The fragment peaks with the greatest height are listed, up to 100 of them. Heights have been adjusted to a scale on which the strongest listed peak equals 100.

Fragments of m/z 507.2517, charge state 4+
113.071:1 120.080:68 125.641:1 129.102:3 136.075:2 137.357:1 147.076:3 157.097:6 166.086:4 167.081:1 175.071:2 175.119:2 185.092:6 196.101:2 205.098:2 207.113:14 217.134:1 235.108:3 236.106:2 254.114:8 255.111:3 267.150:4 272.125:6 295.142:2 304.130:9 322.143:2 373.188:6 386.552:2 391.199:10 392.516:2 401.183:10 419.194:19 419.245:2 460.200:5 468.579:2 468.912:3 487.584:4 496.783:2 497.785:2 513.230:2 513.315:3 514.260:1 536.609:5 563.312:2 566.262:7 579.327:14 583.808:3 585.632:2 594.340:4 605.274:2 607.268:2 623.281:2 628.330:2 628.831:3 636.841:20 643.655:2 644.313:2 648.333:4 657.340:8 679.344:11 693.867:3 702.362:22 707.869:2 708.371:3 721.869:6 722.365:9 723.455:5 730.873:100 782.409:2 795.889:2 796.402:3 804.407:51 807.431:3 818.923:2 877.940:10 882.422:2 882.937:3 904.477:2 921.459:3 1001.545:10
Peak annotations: 166.086: y1+ | 679.344: y5+ | 807.431: y6+ | 1001.545: y8+ | 579.327: y9++ | 386.552: y9+++ | 636.841: y10++ | 702.362: y11++ | 468.579: y11+++ | 804.407: y13++ | 536.609: y13+++ | 877.940: y14++ | 585.632: y14+++ | 921.459: y15++ | 643.655: y16+++ | 185.092: b2+ | 272.125: b3+ | 419.194: b4+ | 566.262: b5+ | 623.281: b6+ | 513.230: b9++ | 730.873: b13++ | 487.584: b13+++ | 628.330: y10-NH3++ | 795.889: y13-NH3++ | 167.081: b2-H2O+ | 254.114: b3-H2O+ | 401.183: b4-H2O+ | 605.274: b6-H2O+ | 721.869: b13-H2O++ | 722.365: b13-NH3++ | 157.097: a2+ | 391.199: a4+ | 147.076: int. SS-CO | 175.071: int. SS | 205.098: int. FG | 207.113: int. SF-CO | 235.108: int. SF | 304.130: int. SSF-H2O | 322.143: int. SSF | 460.200: int. GMDR | 513.315: int. KLRD | 514.260: int. LRDE | 120.080: Imm-F | 468.912: y11+++ M+1 | 628.831: y10-NH3++ M+1
Putative peptide: PSSFFGMDRPPKLRDEF (prob. 90%)
Molecular formula: C92H136N24O26S
Monoisotopic mass: 2024.9778 Da
Error: -0.1 ppm
Cleavages seen: 13 of 16
Order not fixed by the main ion series: R14-E16

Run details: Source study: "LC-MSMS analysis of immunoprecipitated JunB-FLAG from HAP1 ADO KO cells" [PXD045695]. Taxonomy: Homo sapiens. Sample conditions: strain: HAP1; material: cells; genotype: ADO knockout, transfected with JUNB-FLAG plasmid; health: chronic myelogenous leukemia derived cell line; treatment: non-targeting control siRNA; dose: 25 nM siRNA; medium: IMDM; extract: JUNB-FLAG immunoprecipitation (Flag-Trap), Arg-C digest. Fragmentation: HCD; instrument: Orbitrap Eclipse.